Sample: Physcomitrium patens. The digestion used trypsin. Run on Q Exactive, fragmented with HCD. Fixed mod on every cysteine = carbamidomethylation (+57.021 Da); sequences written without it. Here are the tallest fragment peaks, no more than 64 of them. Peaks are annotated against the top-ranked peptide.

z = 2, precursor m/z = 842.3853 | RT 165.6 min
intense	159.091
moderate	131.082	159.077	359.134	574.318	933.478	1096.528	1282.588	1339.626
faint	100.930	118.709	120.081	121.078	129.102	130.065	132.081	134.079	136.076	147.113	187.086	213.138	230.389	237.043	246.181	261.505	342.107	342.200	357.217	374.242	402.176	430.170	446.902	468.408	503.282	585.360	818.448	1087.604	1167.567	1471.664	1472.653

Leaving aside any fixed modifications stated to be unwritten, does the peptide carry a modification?
No modifications to list.

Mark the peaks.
{"147.113": "y1 +K", "246.181": "y2 +V", "374.242": "y3 +Q", "503.282": "y4 +E", "574.318": "y5 +A", "818.448": "y7 +ML", "933.478": "y8 +D", "1096.528": "y9 +Y", "1167.567": "y10 +A", "1282.588": "y11 +D", "1339.626": "y12 +G", "159.077": "b2 +SA", "402.176": "b4 +WG", "129.102": "y1-H2O", "357.217": "y3-NH3", "131.082": "a2", "359.134": "WGD internal", "430.170": "AWGD internal", "136.076": "imm(Y)", "159.091": "imm(W)"}

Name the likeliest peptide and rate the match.
SAWGDAYDMLAEQVK (99%)